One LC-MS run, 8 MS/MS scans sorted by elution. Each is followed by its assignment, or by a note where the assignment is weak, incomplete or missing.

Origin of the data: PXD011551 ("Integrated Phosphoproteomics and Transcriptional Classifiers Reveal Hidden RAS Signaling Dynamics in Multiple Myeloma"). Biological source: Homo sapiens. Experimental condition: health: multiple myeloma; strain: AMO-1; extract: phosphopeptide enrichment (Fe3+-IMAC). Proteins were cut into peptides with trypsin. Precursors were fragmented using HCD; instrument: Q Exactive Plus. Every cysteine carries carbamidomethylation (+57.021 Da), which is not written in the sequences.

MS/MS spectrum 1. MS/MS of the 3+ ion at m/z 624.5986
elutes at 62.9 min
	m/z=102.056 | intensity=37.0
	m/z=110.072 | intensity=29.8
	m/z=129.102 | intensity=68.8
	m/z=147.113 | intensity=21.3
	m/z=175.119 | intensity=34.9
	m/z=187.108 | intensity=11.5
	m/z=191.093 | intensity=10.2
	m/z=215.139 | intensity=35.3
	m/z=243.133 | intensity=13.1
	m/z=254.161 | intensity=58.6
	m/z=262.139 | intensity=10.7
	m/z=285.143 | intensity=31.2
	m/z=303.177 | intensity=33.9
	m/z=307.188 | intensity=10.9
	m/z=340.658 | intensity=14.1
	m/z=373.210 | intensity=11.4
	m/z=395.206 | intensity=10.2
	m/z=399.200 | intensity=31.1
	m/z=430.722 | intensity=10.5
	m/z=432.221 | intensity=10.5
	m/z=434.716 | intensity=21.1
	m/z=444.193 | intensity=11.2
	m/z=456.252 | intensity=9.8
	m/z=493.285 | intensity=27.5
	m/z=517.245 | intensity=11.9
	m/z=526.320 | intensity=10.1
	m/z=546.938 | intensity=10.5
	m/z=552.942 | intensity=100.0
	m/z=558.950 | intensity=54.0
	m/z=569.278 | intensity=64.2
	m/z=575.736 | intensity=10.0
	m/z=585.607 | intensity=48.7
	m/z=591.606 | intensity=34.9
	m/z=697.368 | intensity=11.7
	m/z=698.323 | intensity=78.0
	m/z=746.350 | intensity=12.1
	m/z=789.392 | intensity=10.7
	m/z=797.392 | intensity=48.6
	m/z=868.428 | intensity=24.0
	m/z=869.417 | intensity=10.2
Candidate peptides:
#1 RPAS(+79.97)VSS(+79.97)SAAVEHEQR at M+1 - very low
#2 RPAS(+79.97)VS(+79.97)SSAAVEHEQR at M+1 - very low
#3 RPAS(+79.97)VSSS(+79.97)AAVEHEQR at M+1 - very low
#4 RPASVS(+79.97)S(+79.97)SAAVEHEQR at M+1 - very low
From protein: Interferon regulatory factor 2-binding protein 2 (IRF2BP2, Q7Z5L9)
Annotated peaks under the best match:
	m/z=102.056 | intensity=37.0 | id=Imm-E
	m/z=110.072 | intensity=29.8 | id=Imm-H
	m/z=129.102 | intensity=68.8 | id=?
	m/z=147.113 | intensity=21.3 | id=?
	m/z=175.119 | intensity=34.9 | id=y1
	m/z=187.108 | intensity=11.5 | id=internal-VS
	m/z=191.093 | intensity=10.2 | id=?
	m/z=215.139 | intensity=35.3 | id=?
	m/z=243.133 | intensity=13.1 | id=?
	m/z=254.161 | intensity=58.6 | id=b2
	m/z=262.139 | intensity=10.7 | id=?
	m/z=285.143 | intensity=31.2 | id=y4++
	m/z=303.177 | intensity=33.9 | id=y2
	m/z=307.188 | intensity=10.9 | id=b3-H2O
	m/z=340.658 | intensity=14.1 | id=y5-H2O++
	m/z=373.210 | intensity=11.4 | id=?
	m/z=395.206 | intensity=10.2 | id=?
	m/z=399.200 | intensity=31.1 | id=y6++
	m/z=430.722 | intensity=10.5 | id=?
	m/z=432.221 | intensity=10.5 | id=y3
	m/z=434.716 | intensity=21.1 | id=y7++
	m/z=444.193 | intensity=11.2 | id=?
	m/z=456.252 | intensity=9.8 | id=?
	m/z=493.285 | intensity=27.5 | id=b5-H3PO4
	m/z=517.245 | intensity=11.9 | id=?
	m/z=526.320 | intensity=10.1 | id=?
	m/z=546.938 | intensity=10.5 | id=?
	m/z=552.942 | intensity=100.0 | id=?
	m/z=558.950 | intensity=54.0 | id=?
	m/z=569.278 | intensity=64.2 | id=y4
	m/z=575.736 | intensity=10.0 | id=?
	m/z=585.607 | intensity=48.7 | id=?
	m/z=591.606 | intensity=34.9 | id=precursor-H3PO4+++
	m/z=697.368 | intensity=11.7 | id=?
	m/z=698.323 | intensity=78.0 | id=y5
	m/z=746.350 | intensity=12.1 | id=?
	m/z=789.392 | intensity=10.7 | id=?
	m/z=797.392 | intensity=48.6 | id=y6
	m/z=868.428 | intensity=24.0 | id=y7
	m/z=869.417 | intensity=10.2 | id=?

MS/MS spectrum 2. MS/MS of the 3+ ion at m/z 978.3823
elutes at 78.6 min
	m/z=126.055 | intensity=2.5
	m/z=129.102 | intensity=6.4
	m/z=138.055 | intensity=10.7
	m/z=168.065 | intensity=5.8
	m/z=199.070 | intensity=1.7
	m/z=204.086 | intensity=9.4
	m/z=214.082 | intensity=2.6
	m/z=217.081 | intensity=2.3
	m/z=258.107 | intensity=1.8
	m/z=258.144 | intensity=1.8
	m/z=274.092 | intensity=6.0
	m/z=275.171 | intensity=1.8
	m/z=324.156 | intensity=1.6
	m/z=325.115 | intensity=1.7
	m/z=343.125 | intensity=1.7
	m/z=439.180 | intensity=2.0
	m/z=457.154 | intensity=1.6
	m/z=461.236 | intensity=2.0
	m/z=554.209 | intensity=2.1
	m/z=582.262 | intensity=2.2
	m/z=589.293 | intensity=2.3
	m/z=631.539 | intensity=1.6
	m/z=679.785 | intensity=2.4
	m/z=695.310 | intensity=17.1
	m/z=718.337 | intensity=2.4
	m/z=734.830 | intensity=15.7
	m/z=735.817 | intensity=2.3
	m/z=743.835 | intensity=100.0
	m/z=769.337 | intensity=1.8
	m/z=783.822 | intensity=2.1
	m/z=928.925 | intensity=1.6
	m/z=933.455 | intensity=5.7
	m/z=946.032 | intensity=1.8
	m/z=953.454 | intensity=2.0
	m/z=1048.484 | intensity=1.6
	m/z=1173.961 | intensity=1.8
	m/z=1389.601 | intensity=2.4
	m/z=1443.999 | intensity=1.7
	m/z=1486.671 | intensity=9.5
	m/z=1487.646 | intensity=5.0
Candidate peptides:
#1 GSS(+79.97)EQAESDNM(+15.99)DVPPEDDSKEGAGEQK at M+1 - very low
#2 GS(+79.97)SEQAESDNM(+15.99)DVPPEDDSKEGAGEQK at M+1 - very low
#3 GSSEQAES(+79.97)DNM(+15.99)DVPPEDDSKEGAGEQK at M+1 - very low
From protein: Interleukin enhancer-binding factor 3 (ILF3, Q12906)
Annotated peaks under the best match:
	m/z=126.055 | intensity=2.5 | id=?
	m/z=129.102 | intensity=6.4 | id=y1-H2O
	m/z=138.055 | intensity=10.7 | id=?
	m/z=168.065 | intensity=5.8 | id=?
	m/z=199.070 | intensity=1.7 | id=internal-ES-H2O
	m/z=204.086 | intensity=9.4 | id=?
	m/z=214.082 | intensity=2.6 | id=b3-H3PO4
	m/z=217.081 | intensity=2.3 | id=internal-ES
	m/z=258.107 | intensity=1.8 | id=internal-EQ
	m/z=258.144 | intensity=1.8 | id=y2-NH3
	m/z=274.092 | intensity=6.0 | id=?
	m/z=275.171 | intensity=1.8 | id=y2
	m/z=324.156 | intensity=1.6 | id=internal-PPE
	m/z=325.115 | intensity=1.7 | id=?
	m/z=343.125 | intensity=1.7 | id=b4-H3PO4
	m/z=439.180 | intensity=2.0 | id=internal-PPED
	m/z=457.154 | intensity=1.6 | id=internal-PEDD
	m/z=461.236 | intensity=2.0 | id=y4
	m/z=554.209 | intensity=2.1 | id=internal-PPEDD
	m/z=582.262 | intensity=2.2 | id=y11++
	m/z=589.293 | intensity=2.3 | id=y6
	m/z=631.539 | intensity=1.6 | id=?
	m/z=679.785 | intensity=2.4 | id=?
	m/z=695.310 | intensity=17.1 | id=y13++
	m/z=718.337 | intensity=2.4 | id=y7
	m/z=734.830 | intensity=15.7 | id=y14-H2O++
	m/z=735.817 | intensity=2.3 | id=?
	m/z=743.835 | intensity=100.0 | id=y14++
	m/z=769.337 | intensity=1.8 | id=?
	m/z=783.822 | intensity=2.1 | id=?
	m/z=928.925 | intensity=1.6 | id=?
	m/z=933.455 | intensity=5.7 | id=y9
	m/z=946.032 | intensity=1.8 | id=?
	m/z=953.454 | intensity=2.0 | id=?
	m/z=1048.484 | intensity=1.6 | id=y10
	m/z=1173.961 | intensity=1.8 | id=?
	m/z=1389.601 | intensity=2.4 | id=y13
	m/z=1443.999 | intensity=1.7 | id=?
	m/z=1486.671 | intensity=9.5 | id=y14
	m/z=1487.646 | intensity=5.0 | id=?

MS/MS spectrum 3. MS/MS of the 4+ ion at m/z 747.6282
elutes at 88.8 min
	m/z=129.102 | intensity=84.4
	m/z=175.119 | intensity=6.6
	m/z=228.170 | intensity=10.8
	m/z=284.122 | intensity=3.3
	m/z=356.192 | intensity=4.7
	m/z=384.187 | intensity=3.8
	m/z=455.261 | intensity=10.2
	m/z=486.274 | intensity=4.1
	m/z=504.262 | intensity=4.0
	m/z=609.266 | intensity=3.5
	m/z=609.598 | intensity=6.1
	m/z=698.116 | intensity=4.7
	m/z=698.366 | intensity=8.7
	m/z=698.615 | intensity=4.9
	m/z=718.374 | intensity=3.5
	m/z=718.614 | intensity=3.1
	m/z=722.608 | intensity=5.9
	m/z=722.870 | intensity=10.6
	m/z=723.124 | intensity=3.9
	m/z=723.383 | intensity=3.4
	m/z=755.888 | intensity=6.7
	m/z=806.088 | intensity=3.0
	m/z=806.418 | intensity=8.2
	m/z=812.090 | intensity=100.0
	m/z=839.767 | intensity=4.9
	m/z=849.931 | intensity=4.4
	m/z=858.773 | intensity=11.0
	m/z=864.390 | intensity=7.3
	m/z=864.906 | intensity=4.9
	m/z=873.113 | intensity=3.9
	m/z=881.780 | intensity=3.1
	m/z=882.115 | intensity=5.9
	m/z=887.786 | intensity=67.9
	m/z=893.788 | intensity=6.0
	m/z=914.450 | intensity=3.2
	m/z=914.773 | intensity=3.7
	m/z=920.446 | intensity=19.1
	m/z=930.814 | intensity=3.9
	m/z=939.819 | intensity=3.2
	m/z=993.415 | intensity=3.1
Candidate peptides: not identified

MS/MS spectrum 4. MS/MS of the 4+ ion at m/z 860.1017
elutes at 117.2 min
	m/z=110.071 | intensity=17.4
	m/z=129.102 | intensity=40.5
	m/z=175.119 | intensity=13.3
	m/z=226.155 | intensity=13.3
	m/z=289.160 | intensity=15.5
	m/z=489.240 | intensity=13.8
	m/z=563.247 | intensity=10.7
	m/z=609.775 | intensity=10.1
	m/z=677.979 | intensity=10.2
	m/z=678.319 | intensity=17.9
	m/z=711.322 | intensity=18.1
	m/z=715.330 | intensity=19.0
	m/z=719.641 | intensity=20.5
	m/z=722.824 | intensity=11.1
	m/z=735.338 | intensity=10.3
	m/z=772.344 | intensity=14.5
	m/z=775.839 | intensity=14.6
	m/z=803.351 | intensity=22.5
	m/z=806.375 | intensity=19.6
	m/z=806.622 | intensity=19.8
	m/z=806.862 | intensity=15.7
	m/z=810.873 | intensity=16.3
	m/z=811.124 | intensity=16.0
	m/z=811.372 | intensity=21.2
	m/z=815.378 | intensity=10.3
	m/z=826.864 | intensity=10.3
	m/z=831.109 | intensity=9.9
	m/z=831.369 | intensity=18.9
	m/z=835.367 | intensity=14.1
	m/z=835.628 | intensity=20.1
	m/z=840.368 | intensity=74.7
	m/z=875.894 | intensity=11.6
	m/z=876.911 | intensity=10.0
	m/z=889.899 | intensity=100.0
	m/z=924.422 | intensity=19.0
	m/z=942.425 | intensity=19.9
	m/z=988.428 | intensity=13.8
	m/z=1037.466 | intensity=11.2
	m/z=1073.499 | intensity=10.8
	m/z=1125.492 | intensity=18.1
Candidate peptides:
#1 RSSEEVDGQHPAQEEVPES(+79.97)PQTS(+79.97)GPEAENR at M+1 - low
#2 RSSEEVDGQHPAQEEVPES(+79.97)PQ(+0.98)TS(+79.97)GPEAENR - very low
#3 RSSEEVDGQHPAQEEVPES(+79.97)PQT(+79.97)SGPEAENR at M+1 - very low
From protein: CapZ-interacting protein (RCSD1, Q6JBY9)
Annotated peaks under the best match:
	m/z=110.071 | intensity=17.4 | id=Imm-H
	m/z=129.102 | intensity=40.5 | id=?
	m/z=175.119 | intensity=13.3 | id=y1
	m/z=226.155 | intensity=13.3 | id=?
	m/z=289.160 | intensity=15.5 | id=y2
	m/z=489.240 | intensity=13.8 | id=y4
	m/z=563.247 | intensity=10.7 | id=b10++
	m/z=609.775 | intensity=10.1 | id=?
	m/z=677.979 | intensity=10.2 | id=?
	m/z=678.319 | intensity=17.9 | id=?
	m/z=711.322 | intensity=18.1 | id=b13++
	m/z=715.330 | intensity=19.0 | id=y6
	m/z=719.641 | intensity=20.5 | id=?
	m/z=722.824 | intensity=11.1 | id=?
	m/z=735.338 | intensity=10.3 | id=?
	m/z=772.344 | intensity=14.5 | id=y7
	m/z=775.839 | intensity=14.6 | id=b14++
	m/z=803.351 | intensity=22.5 | id=b7
	m/z=806.375 | intensity=19.6 | id=?
	m/z=806.622 | intensity=19.8 | id=?
	m/z=806.862 | intensity=15.7 | id=?
	m/z=810.873 | intensity=16.3 | id=?
	m/z=811.124 | intensity=16.0 | id=?
	m/z=811.372 | intensity=21.2 | id=?
	m/z=815.378 | intensity=10.3 | id=?
	m/z=826.864 | intensity=10.3 | id=?
	m/z=831.109 | intensity=9.9 | id=?
	m/z=831.369 | intensity=18.9 | id=b15-H2O++
	m/z=835.367 | intensity=14.1 | id=precursor-H3PO4++++
	m/z=835.628 | intensity=20.1 | id=?
	m/z=840.368 | intensity=74.7 | id=b15++
	m/z=875.894 | intensity=11.6 | id=?
	m/z=876.911 | intensity=10.0 | id=?
	m/z=889.899 | intensity=100.0 | id=b16++
	m/z=924.422 | intensity=19.0 | id=?
	m/z=942.425 | intensity=19.9 | id=y9-H3PO4
	m/z=988.428 | intensity=13.8 | id=b9
	m/z=1037.466 | intensity=11.2 | id=b19-H3PO4++
	m/z=1073.499 | intensity=10.8 | id=?
	m/z=1125.492 | intensity=18.1 | id=b10

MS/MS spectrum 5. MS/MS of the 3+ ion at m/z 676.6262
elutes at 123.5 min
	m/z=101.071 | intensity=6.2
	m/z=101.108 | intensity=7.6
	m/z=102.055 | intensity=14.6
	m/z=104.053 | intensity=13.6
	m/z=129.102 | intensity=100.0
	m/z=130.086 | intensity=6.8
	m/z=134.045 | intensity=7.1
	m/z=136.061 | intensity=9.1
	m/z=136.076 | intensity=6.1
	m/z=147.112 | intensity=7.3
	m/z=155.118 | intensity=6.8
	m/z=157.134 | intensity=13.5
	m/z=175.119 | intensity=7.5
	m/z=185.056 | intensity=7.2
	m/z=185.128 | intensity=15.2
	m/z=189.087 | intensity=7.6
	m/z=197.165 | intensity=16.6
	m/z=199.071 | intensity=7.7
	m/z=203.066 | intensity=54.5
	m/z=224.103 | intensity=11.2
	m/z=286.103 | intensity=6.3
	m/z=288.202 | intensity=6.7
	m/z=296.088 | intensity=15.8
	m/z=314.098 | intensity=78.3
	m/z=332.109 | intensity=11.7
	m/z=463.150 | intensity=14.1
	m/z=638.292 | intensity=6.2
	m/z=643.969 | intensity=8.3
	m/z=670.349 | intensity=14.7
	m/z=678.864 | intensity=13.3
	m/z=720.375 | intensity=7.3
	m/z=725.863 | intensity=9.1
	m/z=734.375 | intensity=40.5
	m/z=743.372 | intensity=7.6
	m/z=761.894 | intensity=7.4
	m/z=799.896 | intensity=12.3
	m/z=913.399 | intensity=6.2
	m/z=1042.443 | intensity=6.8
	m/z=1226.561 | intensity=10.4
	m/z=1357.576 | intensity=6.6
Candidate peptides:
#1 KIALESEGRPEEQMES(+79.97)D - fairly high
From protein: Sequestosome-1 (SQSTM1, Q13501); Cleavage: one end was not made by the enzyme; Order not shown by the fragments: K1-E12, E15-S16
Annotated peaks:
	m/z=101.071 | intensity=6.2 | id=Imm-Q
	m/z=101.108 | intensity=7.6 | id=a1
	m/z=102.055 | intensity=14.6 | id=Imm-E
	m/z=104.053 | intensity=13.6 | id=Imm-M
	m/z=129.102 | intensity=100.0 | id=?
	m/z=130.086 | intensity=6.8 | id=?
	m/z=134.045 | intensity=7.1 | id=y1
	m/z=136.061 | intensity=9.1 | id=?
	m/z=136.076 | intensity=6.1 | id=?
	m/z=147.112 | intensity=7.3 | id=?
	m/z=155.118 | intensity=6.8 | id=?
	m/z=157.134 | intensity=13.5 | id=?
	m/z=175.119 | intensity=7.5 | id=?
	m/z=185.056 | intensity=7.2 | id=?
	m/z=185.128 | intensity=15.2 | id=?
	m/z=189.087 | intensity=7.6 | id=?
	m/z=197.165 | intensity=16.6 | id=?
	m/z=199.071 | intensity=7.7 | id=?
	m/z=203.066 | intensity=54.5 | id=y2-H3PO4
	m/z=224.103 | intensity=11.2 | id=?
	m/z=286.103 | intensity=6.3 | id=?
	m/z=288.202 | intensity=6.7 | id=?
	m/z=296.088 | intensity=15.8 | id=?
	m/z=314.098 | intensity=78.3 | id=?
	m/z=332.109 | intensity=11.7 | id=y3-H3PO4
	m/z=463.150 | intensity=14.1 | id=y4-H3PO4
	m/z=638.292 | intensity=6.2 | id=?
	m/z=643.969 | intensity=8.3 | id=precursor-H3PO4+++
	m/z=670.349 | intensity=14.7 | id=b12++
	m/z=678.864 | intensity=13.3 | id=?
	m/z=720.375 | intensity=7.3 | id=?
	m/z=725.863 | intensity=9.1 | id=b13-NH3++
	m/z=734.375 | intensity=40.5 | id=b13++
	m/z=743.372 | intensity=7.6 | id=?
	m/z=761.894 | intensity=7.4 | id=?
	m/z=799.896 | intensity=12.3 | id=b14++
	m/z=913.399 | intensity=6.2 | id=?
	m/z=1042.443 | intensity=6.8 | id=?
	m/z=1226.561 | intensity=10.4 | id=?
	m/z=1357.576 | intensity=6.6 | id=?

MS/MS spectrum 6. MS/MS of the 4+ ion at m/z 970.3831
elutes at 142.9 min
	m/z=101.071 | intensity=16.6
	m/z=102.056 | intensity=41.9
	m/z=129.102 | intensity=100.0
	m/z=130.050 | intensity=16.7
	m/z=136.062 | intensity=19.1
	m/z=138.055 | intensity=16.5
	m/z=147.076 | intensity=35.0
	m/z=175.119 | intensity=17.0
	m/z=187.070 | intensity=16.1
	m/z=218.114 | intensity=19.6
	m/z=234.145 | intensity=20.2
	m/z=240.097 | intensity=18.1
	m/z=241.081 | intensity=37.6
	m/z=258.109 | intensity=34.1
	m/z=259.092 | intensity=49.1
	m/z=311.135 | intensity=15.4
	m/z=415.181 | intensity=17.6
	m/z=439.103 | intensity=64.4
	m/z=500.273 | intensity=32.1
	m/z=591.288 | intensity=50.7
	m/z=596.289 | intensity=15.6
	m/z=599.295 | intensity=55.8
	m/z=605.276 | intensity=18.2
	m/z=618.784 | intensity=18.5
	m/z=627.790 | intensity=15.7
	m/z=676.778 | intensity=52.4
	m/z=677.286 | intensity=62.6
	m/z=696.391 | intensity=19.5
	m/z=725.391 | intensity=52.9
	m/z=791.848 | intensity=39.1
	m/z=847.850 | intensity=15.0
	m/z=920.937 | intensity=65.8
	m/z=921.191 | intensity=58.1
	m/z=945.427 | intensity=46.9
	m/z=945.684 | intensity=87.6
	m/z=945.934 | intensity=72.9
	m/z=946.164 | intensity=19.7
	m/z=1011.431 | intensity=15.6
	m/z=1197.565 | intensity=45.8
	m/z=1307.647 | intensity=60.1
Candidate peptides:
#1 IKEEPVS(+79.97)EEGEEDEEQEAEEEPM(+15.99)DTS(+79.97)PSGLHSK at M+2 - low
#2 IKEEPVS(+79.97)EEGEEDEEQEAEEEPM(+15.99)DT(+79.97)SPSGLHSK at M+2 - very low
Annotated peaks under the best match:
	m/z=101.071 | intensity=16.6 | id=Imm-Q
	m/z=102.056 | intensity=41.9 | id=Imm-E
	m/z=129.102 | intensity=100.0 | id=y1-H2O
	m/z=130.050 | intensity=16.7 | id=?
	m/z=136.062 | intensity=19.1 | id=?
	m/z=138.055 | intensity=16.5 | id=?
	m/z=147.076 | intensity=35.0 | id=?
	m/z=175.119 | intensity=17.0 | id=?
	m/z=187.070 | intensity=16.1 | id=?
	m/z=218.114 | intensity=19.6 | id=?
	m/z=234.145 | intensity=20.2 | id=y2
	m/z=240.097 | intensity=18.1 | id=?
	m/z=241.081 | intensity=37.6 | id=?
	m/z=258.109 | intensity=34.1 | id=?
	m/z=259.092 | intensity=49.1 | id=?
	m/z=311.135 | intensity=15.4 | id=?
	m/z=415.181 | intensity=17.6 | id=?
	m/z=439.103 | intensity=64.4 | id=?
	m/z=500.273 | intensity=32.1 | id=b4
	m/z=591.288 | intensity=50.7 | id=?
	m/z=596.289 | intensity=15.6 | id=?
	m/z=599.295 | intensity=55.8 | id=?
	m/z=605.276 | intensity=18.2 | id=?
	m/z=618.784 | intensity=18.5 | id=?
	m/z=627.790 | intensity=15.7 | id=y12-H3PO4++
	m/z=676.778 | intensity=52.4 | id=y12++
	m/z=677.286 | intensity=62.6 | id=y12++ isotope
	m/z=696.391 | intensity=19.5 | id=b6
	m/z=725.391 | intensity=52.9 | id=y7
	m/z=791.848 | intensity=39.1 | id=b14-H3PO4++
	m/z=847.850 | intensity=15.0 | id=?
	m/z=920.937 | intensity=65.8 | id=?
	m/z=921.191 | intensity=58.1 | id=?
	m/z=945.427 | intensity=46.9 | id=?
	m/z=945.684 | intensity=87.6 | id=?
	m/z=945.934 | intensity=72.9 | id=?
	m/z=946.164 | intensity=19.7 | id=?
	m/z=1011.431 | intensity=15.6 | id=?
	m/z=1197.565 | intensity=45.8 | id=?
	m/z=1307.647 | intensity=60.1 | id=?

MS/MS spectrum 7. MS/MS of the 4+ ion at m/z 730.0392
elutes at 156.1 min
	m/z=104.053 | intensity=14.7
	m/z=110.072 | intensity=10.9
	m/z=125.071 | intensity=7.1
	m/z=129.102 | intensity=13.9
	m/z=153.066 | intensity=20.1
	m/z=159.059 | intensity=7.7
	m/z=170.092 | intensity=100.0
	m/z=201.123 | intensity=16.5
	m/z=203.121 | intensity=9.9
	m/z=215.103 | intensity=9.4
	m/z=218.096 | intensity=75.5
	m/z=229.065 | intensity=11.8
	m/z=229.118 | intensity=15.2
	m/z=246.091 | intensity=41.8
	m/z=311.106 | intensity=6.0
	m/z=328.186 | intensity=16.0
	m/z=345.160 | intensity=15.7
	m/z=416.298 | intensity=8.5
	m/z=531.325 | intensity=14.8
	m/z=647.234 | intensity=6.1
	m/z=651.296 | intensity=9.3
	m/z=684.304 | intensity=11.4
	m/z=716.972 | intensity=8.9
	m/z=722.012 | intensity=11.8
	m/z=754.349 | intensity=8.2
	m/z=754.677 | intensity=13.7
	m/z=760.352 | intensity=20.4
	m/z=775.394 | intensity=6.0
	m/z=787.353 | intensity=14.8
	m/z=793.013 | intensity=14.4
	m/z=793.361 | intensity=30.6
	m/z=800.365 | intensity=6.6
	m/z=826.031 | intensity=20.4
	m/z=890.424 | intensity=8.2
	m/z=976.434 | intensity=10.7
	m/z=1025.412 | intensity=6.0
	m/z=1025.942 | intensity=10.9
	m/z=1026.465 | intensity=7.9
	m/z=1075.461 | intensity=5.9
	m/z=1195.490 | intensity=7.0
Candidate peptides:
#1 NMVDLVNTHHLHS(+79.97)S(+79.97)S(+79.97)DDEDDRLK - very low
#2 NMVDLVNT(+79.97)HHLHS(+79.97)S(+79.97)SDDEDDRLK - very low
#3 NMVDLVNT(+79.97)HHLHS(+79.97)SS(+79.97)DDEDDRLK - very low
#4 NMVDLVNT(+79.97)HHLHSS(+79.97)S(+79.97)DDEDDRLK - very low
From protein: Serine/threonine-protein phosphatase 6 regulatory subunit 1 (PPP6R1, Q9UPN7)
Annotated peaks under the best match:
	m/z=104.053 | intensity=14.7 | id=Imm-M
	m/z=110.072 | intensity=10.9 | id=Imm-H
	m/z=125.071 | intensity=7.1 | id=?
	m/z=129.102 | intensity=13.9 | id=y1-H2O
	m/z=153.066 | intensity=20.1 | id=?
	m/z=159.059 | intensity=7.7 | id=?
	m/z=170.092 | intensity=100.0 | id=?
	m/z=201.123 | intensity=16.5 | id=?
	m/z=203.121 | intensity=9.9 | id=?
	m/z=215.103 | intensity=9.4 | id=?
	m/z=218.096 | intensity=75.5 | id=a2
	m/z=229.065 | intensity=11.8 | id=b2-NH3
	m/z=229.118 | intensity=15.2 | id=?
	m/z=246.091 | intensity=41.8 | id=b2
	m/z=311.106 | intensity=6.0 | id=?
	m/z=328.186 | intensity=16.0 | id=internal-VDL
	m/z=345.160 | intensity=15.7 | id=b3
	m/z=416.298 | intensity=8.5 | id=y3
	m/z=531.325 | intensity=14.8 | id=y4
	m/z=647.234 | intensity=6.1 | id=?
	m/z=651.296 | intensity=9.3 | id=?
	m/z=684.304 | intensity=11.4 | id=?
	m/z=716.972 | intensity=8.9 | id=?
	m/z=722.012 | intensity=11.8 | id=?
	m/z=754.349 | intensity=8.2 | id=?
	m/z=754.677 | intensity=13.7 | id=?
	m/z=760.352 | intensity=20.4 | id=?
	m/z=775.394 | intensity=6.0 | id=y6
	m/z=787.353 | intensity=14.8 | id=?
	m/z=793.013 | intensity=14.4 | id=?
	m/z=793.361 | intensity=30.6 | id=?
	m/z=800.365 | intensity=6.6 | id=?
	m/z=826.031 | intensity=20.4 | id=?
	m/z=890.424 | intensity=8.2 | id=y7
	m/z=976.434 | intensity=10.7 | id=?
	m/z=1025.412 | intensity=6.0 | id=?
	m/z=1025.942 | intensity=10.9 | id=?
	m/z=1026.465 | intensity=7.9 | id=?
	m/z=1075.461 | intensity=5.9 | id=?
	m/z=1195.490 | intensity=7.0 | id=?

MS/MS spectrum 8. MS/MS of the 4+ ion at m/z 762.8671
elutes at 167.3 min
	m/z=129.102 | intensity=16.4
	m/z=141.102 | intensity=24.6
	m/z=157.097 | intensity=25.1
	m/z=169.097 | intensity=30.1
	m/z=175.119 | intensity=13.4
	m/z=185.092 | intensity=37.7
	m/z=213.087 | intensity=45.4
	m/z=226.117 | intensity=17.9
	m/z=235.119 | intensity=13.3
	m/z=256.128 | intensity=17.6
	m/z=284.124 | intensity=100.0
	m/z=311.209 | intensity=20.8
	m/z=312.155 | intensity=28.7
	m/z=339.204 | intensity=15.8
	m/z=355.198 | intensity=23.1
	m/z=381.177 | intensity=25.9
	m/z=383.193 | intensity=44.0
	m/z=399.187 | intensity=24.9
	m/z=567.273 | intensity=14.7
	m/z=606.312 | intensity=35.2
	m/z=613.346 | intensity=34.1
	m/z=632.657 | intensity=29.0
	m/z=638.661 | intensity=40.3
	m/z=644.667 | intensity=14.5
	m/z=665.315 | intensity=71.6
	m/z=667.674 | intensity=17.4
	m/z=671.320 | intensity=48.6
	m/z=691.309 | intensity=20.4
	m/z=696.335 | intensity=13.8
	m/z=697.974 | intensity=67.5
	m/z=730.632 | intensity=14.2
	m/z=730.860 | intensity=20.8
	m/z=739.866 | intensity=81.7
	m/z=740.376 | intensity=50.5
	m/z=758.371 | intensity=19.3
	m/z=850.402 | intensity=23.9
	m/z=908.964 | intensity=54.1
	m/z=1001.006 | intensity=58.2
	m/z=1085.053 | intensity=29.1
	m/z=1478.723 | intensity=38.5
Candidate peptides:
#1 VDS(+79.97)VPDVSPAPSPAGIPHGSQTIGNHFQR at M+1 - low
#2 VDSVPDVS(+79.97)PAPSPAGIPHGSQTIGNHFQR at M+1 - very low
From protein: AT-rich interactive domain-containing protein 2 (ARID2, Q68CP9)
Annotated peaks under the best match:
	m/z=129.102 | intensity=16.4 | id=?
	m/z=141.102 | intensity=24.6 | id=?
	m/z=157.097 | intensity=25.1 | id=?
	m/z=169.097 | intensity=30.1 | id=?
	m/z=175.119 | intensity=13.4 | id=y1
	m/z=185.092 | intensity=37.7 | id=?
	m/z=213.087 | intensity=45.4 | id=?
	m/z=226.117 | intensity=17.9 | id=internal-PAG
	m/z=235.119 | intensity=13.3 | id=?
	m/z=256.128 | intensity=17.6 | id=internal-SPA
	m/z=284.124 | intensity=100.0 | id=b3-H3PO4
	m/z=311.209 | intensity=20.8 | id=?
	m/z=312.155 | intensity=28.7 | id=internal-VPD
	m/z=339.204 | intensity=15.8 | id=internal-PAGI
	m/z=355.198 | intensity=23.1 | id=internal-VSPA
	m/z=381.177 | intensity=25.9 | id=?
	m/z=383.193 | intensity=44.0 | id=b4-H3PO4
	m/z=399.187 | intensity=24.9 | id=internal-PDVS
	m/z=567.273 | intensity=14.7 | id=?
	m/z=606.312 | intensity=35.2 | id=y17+++
	m/z=613.346 | intensity=34.1 | id=?
	m/z=632.657 | intensity=29.0 | id=?
	m/z=638.661 | intensity=40.3 | id=?
	m/z=644.667 | intensity=14.5 | id=?
	m/z=665.315 | intensity=71.6 | id=?
	m/z=667.674 | intensity=17.4 | id=y19+++
	m/z=671.320 | intensity=48.6 | id=?
	m/z=691.309 | intensity=20.4 | id=?
	m/z=696.335 | intensity=13.8 | id=?
	m/z=697.974 | intensity=67.5 | id=?
	m/z=730.632 | intensity=14.2 | id=?
	m/z=730.860 | intensity=20.8 | id=y13-H2O++
	m/z=739.866 | intensity=81.7 | id=y13++
	m/z=740.376 | intensity=50.5 | id=?
	m/z=758.371 | intensity=19.3 | id=y6
	m/z=850.402 | intensity=23.9 | id=?
	m/z=908.964 | intensity=54.1 | id=y17++
	m/z=1001.006 | intensity=58.2 | id=y19++
	m/z=1085.053 | intensity=29.1 | id=y21++
	m/z=1478.723 | intensity=38.5 | id=y13